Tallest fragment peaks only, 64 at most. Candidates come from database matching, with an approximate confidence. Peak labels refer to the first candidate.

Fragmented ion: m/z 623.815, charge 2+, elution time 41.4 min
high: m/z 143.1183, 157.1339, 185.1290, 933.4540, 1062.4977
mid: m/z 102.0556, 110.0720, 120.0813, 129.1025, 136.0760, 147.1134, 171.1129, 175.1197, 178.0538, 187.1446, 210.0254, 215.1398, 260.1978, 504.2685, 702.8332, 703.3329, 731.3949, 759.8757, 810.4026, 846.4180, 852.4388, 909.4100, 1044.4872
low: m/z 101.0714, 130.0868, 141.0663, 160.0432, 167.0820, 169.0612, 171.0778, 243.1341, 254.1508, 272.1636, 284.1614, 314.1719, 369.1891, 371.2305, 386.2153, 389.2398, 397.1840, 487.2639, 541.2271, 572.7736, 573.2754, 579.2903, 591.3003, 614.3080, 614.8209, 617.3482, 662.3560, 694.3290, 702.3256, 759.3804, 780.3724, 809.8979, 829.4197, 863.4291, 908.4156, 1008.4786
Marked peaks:
157.1339,a2
185.1290,b2
1062.4977,y9
933.4540,y8
147.1134,y1
129.1025,y1-18
102.0556,immonium E
504.2685,y4
1044.4872,y9-18
215.1398,int LE-28
731.3949,y6
846.4180,y7
260.1978,y2
130.0868,y1-17
243.1341,int LE
389.2398,y3
314.1719,b3
371.2305,y3-18
617.3482,y5
579.2903,y10-18^2
Best match: ALESDNLDEIK (prob. 0.99)
Modifications: none; Elemental formula: C52H87N13O22; Calculated monoisotopic mass: 1245.6089 Da; Explained intensity: 50%; Bond coverage: 9 of 10; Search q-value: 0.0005; Observed mass: 1245.615 Da; Order not shown by the fragments: A1-L2

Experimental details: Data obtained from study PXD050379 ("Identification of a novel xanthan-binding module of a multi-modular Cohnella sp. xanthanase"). Sample: Cohnella sp. Recorded for this sample: strain: 56 VKM B-36720; genome: JAZDQE000000000; material: culture supernatant (secretome); extract: in-gel tryptic digest. Proteolytic enzyme: trypsin. Spectra were recorded on Q Exactive HF using HCD fragmentation.